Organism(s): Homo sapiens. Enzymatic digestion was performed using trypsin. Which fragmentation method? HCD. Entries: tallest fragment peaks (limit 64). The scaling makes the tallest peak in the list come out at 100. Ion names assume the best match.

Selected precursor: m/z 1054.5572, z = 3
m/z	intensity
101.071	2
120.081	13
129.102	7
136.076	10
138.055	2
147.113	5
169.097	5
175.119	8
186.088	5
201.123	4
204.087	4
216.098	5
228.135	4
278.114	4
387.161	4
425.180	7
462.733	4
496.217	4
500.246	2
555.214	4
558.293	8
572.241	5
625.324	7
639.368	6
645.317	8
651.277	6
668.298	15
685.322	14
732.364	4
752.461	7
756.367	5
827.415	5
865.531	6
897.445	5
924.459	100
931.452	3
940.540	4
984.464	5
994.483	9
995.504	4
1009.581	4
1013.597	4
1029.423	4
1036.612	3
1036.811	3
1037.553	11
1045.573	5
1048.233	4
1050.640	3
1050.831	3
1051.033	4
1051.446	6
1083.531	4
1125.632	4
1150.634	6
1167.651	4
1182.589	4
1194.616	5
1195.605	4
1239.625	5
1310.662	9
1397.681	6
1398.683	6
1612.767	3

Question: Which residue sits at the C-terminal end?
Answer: R, arginine.

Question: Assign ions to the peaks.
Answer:
- y(1), 175.119
- y(5), 625.324
- y(6), 756.367
- y(7), 827.415
- y(8), 924.459
- y(8)^2+, 462.733
- y(9), 1037.553
- y(10), 1150.634
- y(11), 1310.662
- y(12), 1397.681
- y(14), 1612.767
- b(2), 186.088
- b(4), 387.161
- b(6), 572.241
- b(7), 685.322
- b(6)-NH3, 555.214
- b(7)-NH3, 668.298
- int(PA), 169.097
- int(LS), 201.123
- int(SQ), 216.098
- int(PSVLLE), 639.368
- immonium Q, 101.071
- immonium Y, 136.076
- y(12) isotope, 1398.683

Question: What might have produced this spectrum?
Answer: GQNSNALPSVLLELLSQSC(cam)LIPAMSSYLR - near certain, 99%

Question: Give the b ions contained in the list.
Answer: b2, b4, b6 and b7.

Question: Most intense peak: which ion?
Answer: m/z 924.459 is due to y(8), that is, the last 8 residues (PAMSSYLR), charge 1+.

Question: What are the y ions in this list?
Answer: y1, y5, y6, y7, y8, y9, y10, y11, y12 and y14.

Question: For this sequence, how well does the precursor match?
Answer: The mass error is +7.5 ppm, as the calculated m/z is 1054.5493.